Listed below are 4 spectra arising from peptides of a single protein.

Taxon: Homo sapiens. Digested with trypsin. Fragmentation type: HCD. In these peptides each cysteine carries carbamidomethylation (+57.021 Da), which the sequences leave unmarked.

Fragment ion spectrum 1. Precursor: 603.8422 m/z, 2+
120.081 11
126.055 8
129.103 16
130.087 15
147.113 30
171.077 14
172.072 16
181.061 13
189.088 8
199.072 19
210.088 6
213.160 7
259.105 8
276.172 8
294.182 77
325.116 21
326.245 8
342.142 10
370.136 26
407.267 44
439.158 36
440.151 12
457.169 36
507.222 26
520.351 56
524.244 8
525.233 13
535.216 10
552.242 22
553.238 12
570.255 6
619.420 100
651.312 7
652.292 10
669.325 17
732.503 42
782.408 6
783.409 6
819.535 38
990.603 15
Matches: {"ESGNSIVLLFK": "99%"}
Explained peaks: imm(F) = 120.081; y1-18 = 129.103; y1-17 = 130.087; y1 = 147.113; GN internal = 172.072; a2 = 189.088; b2-18 = 199.072; IV internal = 213.160; SGN internal = 259.105; y2-18 = 276.172; y2 = 294.182; IVL internal = 326.245; b4-18 = 370.136; y3 = 407.267; b5-18 = 457.169; y4 = 520.351; b6-18 = 570.255; y5 = 619.420; b7-18 = 669.325; y6 = 732.503; b8-18 = 782.408; b8-18 isotope = 783.409; y7 = 819.535; y9 = 990.603

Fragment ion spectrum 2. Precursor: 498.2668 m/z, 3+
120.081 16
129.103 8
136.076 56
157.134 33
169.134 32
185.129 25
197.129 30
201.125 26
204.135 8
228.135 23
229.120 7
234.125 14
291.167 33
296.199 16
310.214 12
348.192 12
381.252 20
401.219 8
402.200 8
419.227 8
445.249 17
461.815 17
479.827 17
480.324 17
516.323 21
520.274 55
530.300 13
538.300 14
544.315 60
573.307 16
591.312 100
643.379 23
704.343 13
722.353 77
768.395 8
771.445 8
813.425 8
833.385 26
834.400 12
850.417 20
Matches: {"IAYPVVQMATQSGK": "99%"}
Explained peaks: y1-18 = 129.103; imm(Y) = 136.076; a2 = 157.134; PV-28 internal = 169.134; b2 = 185.129; PV internal = 197.129; y2 = 204.135; VQ internal = 228.135; y3 = 291.167; PVV internal = 296.199; b3 = 348.192; y4-18 = 401.219; y4-17 = 402.200; y4 = 419.227; b4 = 445.249; a5 = 516.323; y5 = 520.274; b5 = 544.315; y11^2 = 573.307; y6 = 591.312; b6 = 643.379; y7-18 = 704.343; y7 = 722.353; b7 = 771.445; y8-17 = 833.385; y8 = 850.417

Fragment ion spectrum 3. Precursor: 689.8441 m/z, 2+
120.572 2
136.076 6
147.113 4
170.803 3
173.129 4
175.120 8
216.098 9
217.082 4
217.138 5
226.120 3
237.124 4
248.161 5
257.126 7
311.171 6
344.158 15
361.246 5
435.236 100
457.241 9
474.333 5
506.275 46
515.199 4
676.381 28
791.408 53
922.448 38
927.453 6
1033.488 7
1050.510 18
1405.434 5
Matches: {"ISQQMDGLAPYR": "99%"}
Explained peaks: imm(Y) = 136.076; a2 = 173.129; y1 = 175.120; SQ internal = 216.098; QQ internal = 257.126; b3-18 = 311.171; SQQ internal = 344.158; y3 = 435.236; b4 = 457.241; y4 = 506.275; y6 = 676.381; y7 = 791.408; y8 = 922.448; y9-17 = 1033.488; y9 = 1050.510

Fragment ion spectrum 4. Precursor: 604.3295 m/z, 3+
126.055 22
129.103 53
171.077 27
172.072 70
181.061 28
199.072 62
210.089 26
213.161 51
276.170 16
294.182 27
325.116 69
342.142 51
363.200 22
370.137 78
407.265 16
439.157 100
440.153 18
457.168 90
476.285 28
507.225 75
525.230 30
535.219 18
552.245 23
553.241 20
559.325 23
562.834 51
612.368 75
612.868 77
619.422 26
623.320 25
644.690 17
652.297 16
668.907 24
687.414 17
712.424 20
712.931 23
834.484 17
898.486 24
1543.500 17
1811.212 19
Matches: {"ESGNSIVLLFKM(+15.99)ISTR": "99%"}
Explained peaks: b2-18 = 199.072; y2 = 276.170; y3 = 363.200; b4-18 = 370.137; b5-18 = 457.168; y4 = 476.285; y5-64 = 559.325; y9^2 = 562.834; y10^2 = 612.368; y10^2 isotope = 612.868; y5 = 623.320; y11^2 = 668.907; y6-64 = 687.414; y12^2 = 712.424; y12^2 isotope = 712.931; y7-64 = 834.484; y7 = 898.486

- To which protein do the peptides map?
  E3 ubiquitin-protein ligase MYLIP (MYLIP, Q8WY64).

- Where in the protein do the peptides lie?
  ISQQMDGLAPYR (62-73), IAYPVVQMATQSGK (222-235), ESGNSIVLLFK (244-254), ESGNSIVLLFKMISTR (244-259).

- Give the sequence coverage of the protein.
  The protein has 445 residues and they cover 42 of them (9%).